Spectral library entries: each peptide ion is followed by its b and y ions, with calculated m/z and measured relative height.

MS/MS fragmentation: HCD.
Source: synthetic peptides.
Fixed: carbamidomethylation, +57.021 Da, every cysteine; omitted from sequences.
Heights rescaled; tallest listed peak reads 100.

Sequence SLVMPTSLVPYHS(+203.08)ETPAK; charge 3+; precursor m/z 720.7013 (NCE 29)
300.192 : 100 b3, 201.123 : 86 b2, 865.436 : 47 y14^2, 1232.579 : 30 y9
315.203 : 12 y3, 980.490 : 12 y16^2, 930.956 : 11 y15^2, 629.333 : 8 b6
147.113 : 6 y1, 431.232 : 6 b4, 816.909 : 3 y13^2, 416.250 : 2 y4
1331.648 : 2 y10

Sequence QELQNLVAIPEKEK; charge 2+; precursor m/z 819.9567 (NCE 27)
630.346 : 100 y5, 814.467 : 39 y7, 913.535 : 33 y8, 1140.662 : 20 y10
258.108 : 14 b2, 743.430 : 14 y6, 371.193 : 13 b3, 691.406 : 13 y12^2
1268.721 : 11 y11, 1026.619 : 10 y9, 1381.805 : 8 y12, 404.250 : 7 y3
896.484 : 7 b8, 1009.568 : 7 b9, 726.378 : 6 b6, 825.446 : 6 b7
147.113 : 4 y1, 276.155 : 4 y2, 499.251 : 4 b4, 755.927 : 3 y13^2

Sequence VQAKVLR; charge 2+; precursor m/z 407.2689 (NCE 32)
586.404 : 100 y5, 175.119 : 35 y1, 515.366 : 24 y4, 228.134 : 20 b2
714.462 : 20 y6, 387.271 : 19 y3, 288.203 : 11 y2, 357.735 : 5 y6^2
258.187 : 3 y4^2, 293.705 : 3 y5^2, 299.171 : 3 b3

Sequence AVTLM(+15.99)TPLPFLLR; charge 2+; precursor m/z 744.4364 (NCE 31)
855.545 : 100 y7, 956.593 : 52 y8, 1103.628 : 38 y9, 272.160 : 30 b3
645.408 : 28 y5, 171.113 : 17 b2, 175.119 : 12 y1, 385.245 : 8 b4
1317.760 : 6 y11, 288.203 : 5 y2, 1216.712 : 5 y10, 401.287 : 4 y3
532.280 : 4 b5, 758.492 : 4 y6, 633.328 : 3 b6, 428.276 : 2 y7^2
548.355 : 2 y4

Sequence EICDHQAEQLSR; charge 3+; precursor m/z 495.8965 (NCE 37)
503.294 : 100 y4, 703.373 : 95 y6, 375.235 : 75 y3, 262.151 : 73 y2
831.432 : 63 y7, 175.119 : 59 y1, 632.336 : 53 y5, 484.749 : 45 y8^2
622.278 : 36 y10^2, 968.491 : 10 y8, 542.263 : 9 y9^2, 1083.518 : 5 y9
678.820 : 3 y11^2, 983.389 : 3 b8

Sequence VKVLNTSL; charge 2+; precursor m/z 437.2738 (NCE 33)
132.102 : 100 y1, 219.134 : 73 y2, 228.171 : 38 b2, 327.239 : 23 b3
440.323 : 15 b4, 655.414 : 14 b6, 774.472 : 12 y7, 554.366 : 10 b5
320.182 : 8 y3, 742.446 : 7 b7, 328.211 : 5 b6^2, 434.225 : 4 y4
277.687 : 2 b5^2, 547.309 : 2 y5

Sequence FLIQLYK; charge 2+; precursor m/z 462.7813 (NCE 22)
664.403 : 100 y5, 261.160 : 37 b2, 777.487 : 16 y6, 551.319 : 15 y4
310.176 : 6 y2, 147.113 : 5 y1, 423.260 : 4 y3, 332.705 : 3 y5^2
374.244 : 2 b3, 389.247 : 2 y6^2, 502.302 : 2 b4, 615.386 : 2 b5

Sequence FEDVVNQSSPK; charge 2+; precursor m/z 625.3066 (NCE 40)
392.145 : 100 b3, 244.166 : 86 y2, 277.118 : 73 b2, 660.331 : 47 y6
759.400 : 46 y7, 331.198 : 45 y3, 418.230 : 32 y4, 973.495 : 31 y9
147.113 : 21 y1, 546.288 : 15 y5, 858.468 : 13 y8, 1102.537 : 7 y10
491.214 : 6 b4

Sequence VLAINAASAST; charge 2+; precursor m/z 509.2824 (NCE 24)
213.160 : 100 b2, 207.098 : 67 y2, 120.066 : 65 y1, 284.197 : 47 b3
811.467 : 13 b9, 898.499 : 13 b10, 653.398 : 11 b7, 397.281 : 10 b4
740.430 : 10 b8, 365.167 : 9 y4, 436.204 : 8 y5, 805.405 : 8 y9
621.284 : 6 y7, 511.324 : 5 b5, 278.135 : 4 y3, 507.241 : 4 y6
734.368 : 4 y8

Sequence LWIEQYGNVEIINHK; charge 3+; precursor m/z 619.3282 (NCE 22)
778.907 : 100 y13^2, 300.171 : 46 b2, 722.365 : 29 y12^2, 657.844 : 9 y11^2
871.947 : 7 y14^2, 593.814 : 5 y10^2, 753.425 : 5 y6, 413.255 : 4 b3
512.283 : 4 y9^2, 511.299 : 3 y4, 624.383 : 3 y5, 147.113 : 2 y1
377.216 : 2 y6^2, 398.215 : 2 y3, 670.356 : 2 b5, 852.494 : 2 y7
1023.558 : 2 y9, 1186.621 : 2 y10, 426.751 : 1 y7^2, 1004.484 : 1 b8

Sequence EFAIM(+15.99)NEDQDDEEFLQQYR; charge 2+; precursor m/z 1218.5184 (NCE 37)
277.118 : 100 b2, 594.299 : 96 y4, 348.155 : 79 b3, 854.452 : 75 y6
466.241 : 73 y3, 707.383 : 70 y5, 175.119 : 63 y1, 1112.537 : 63 y8
338.182 : 50 y2, 1227.564 : 45 y9, 983.495 : 41 y7, 1342.591 : 33 y10
1585.677 : 32 y12, 1470.650 : 27 y11, 1828.762 : 12 y14, 1714.719 : 8 y13
461.239 : 6 b4, 608.275 : 3 b5